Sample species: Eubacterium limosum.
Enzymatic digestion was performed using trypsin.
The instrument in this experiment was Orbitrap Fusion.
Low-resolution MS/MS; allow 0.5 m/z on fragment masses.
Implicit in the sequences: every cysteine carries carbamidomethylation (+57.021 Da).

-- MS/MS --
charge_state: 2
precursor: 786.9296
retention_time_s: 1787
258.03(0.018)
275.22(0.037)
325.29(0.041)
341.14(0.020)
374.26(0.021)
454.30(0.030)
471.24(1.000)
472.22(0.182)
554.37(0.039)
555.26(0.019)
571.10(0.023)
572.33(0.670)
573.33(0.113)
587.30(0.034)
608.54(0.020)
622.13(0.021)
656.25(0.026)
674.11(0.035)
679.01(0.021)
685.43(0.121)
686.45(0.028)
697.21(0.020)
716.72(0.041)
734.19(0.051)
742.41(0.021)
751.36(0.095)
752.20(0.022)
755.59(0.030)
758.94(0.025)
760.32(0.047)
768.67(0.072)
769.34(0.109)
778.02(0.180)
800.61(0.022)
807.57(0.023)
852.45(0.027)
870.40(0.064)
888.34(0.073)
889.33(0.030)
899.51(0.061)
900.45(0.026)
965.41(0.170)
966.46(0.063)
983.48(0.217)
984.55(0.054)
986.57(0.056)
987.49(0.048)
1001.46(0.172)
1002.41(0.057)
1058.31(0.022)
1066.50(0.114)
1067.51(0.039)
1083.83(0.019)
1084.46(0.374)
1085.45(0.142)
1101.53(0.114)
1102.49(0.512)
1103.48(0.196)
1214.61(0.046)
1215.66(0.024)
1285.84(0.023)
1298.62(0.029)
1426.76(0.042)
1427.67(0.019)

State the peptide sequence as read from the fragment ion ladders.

The precursor at m/z 786.9296 with charge 2+ has a neutral mass of 1571.845 Da.

Take water plus a proton (19.018) as the start and read the y series from the C-terminus:
y2 275.22: +256.20 = possibly K/Q + K/Q
y3 374.26: +99.04 = V
y4 471.24: +96.98 = P
y5 572.33: +101.09 = T
y6 685.43: +113.10 = L/I
y8 899.51: +214.08 = perhaps D + V, or L/I + T (order unknown)
y9 986.57: +87.06 = S
y10 1101.53: +114.96 = D
y11 1214.61: +113.08 = L/I
y12 1285.84: +71.23 = A
The last y ion falls 287.01 short of MH+, which corresponds to perhaps M + R, or T + W (order unknown)

Here is the b series, read from the N-terminus and starting from a proton (1.007):
b? 472.22: +471.21 = a gap of unknown composition
b? 587.30: +115.08 = D
b? 674.11: +86.81 = S
b? 888.34: +214.23 = perhaps D + V, or L/I + T (order unknown)
b? 1001.46: +113.12 = L/I
b? 1102.49: +101.03 = T
b? 1298.62: +196.13 = perhaps P + V (order unknown)
Last b ion to MH+ minus water: 256.22 = possibly K/Q + K/Q

These singly charged ions give only part of the sequence: (287.01 Da)ALDS(214.23 Da)LTPV(256.20 Da). L = Leu or Ile.

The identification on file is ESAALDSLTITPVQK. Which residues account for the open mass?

ESA weighs 287.112, for the gap of 287.01.
LT weighs 214.132, for the gap of 214.23.
QK weighs 256.154, for the gap of 256.20.
Total: 1571.841 Da calculated, 1571.845 Da from the precursor.

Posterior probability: 0.99
Labelled peaks:
| m/z | ion |
|---|---|
| 258.03 | y2-NH3 |
| 275.22 | y2 |
| 341.14 | b4-H2O |
| 374.26 | y3 |
| 471.24 | y4 |
| 472.22 | b5 |
| 554.37 | y5-H2O |
| 572.33 | y5 |
| 573.33 | y5 isotope |
| 587.30 | b6 |
| 656.25 | b7-H2O |
| 674.11 | b7 |
| 679.01 | y13^2 |
| 685.43 | y6 |
| 686.45 | y6 isotope |
| 769.34 | b8-H2O |
| 778.02 | precursor-H2O^2 |
| 870.40 | b9-H2O |
| 888.34 | b9 |
| 889.33 | b9 isotope |
| 899.51 | y8 |
| 900.45 | y8 isotope |
| 983.48 | b10-H2O |
| 984.55 | b10-H2O isotope |
| 986.57 | y9 |
| 1001.46 | b10 |
| 1002.41 | b10 isotope |
| 1084.46 | b11-H2O |
| 1085.45 | b11-H2O isotope |
| 1101.53 | y10 |
| 1102.49 | b11 |
| 1103.48 | b11 isotope |
| 1214.61 | y11 |
| 1215.66 | y11 isotope |
| 1285.84 | y12 |
| 1298.62 | b13 |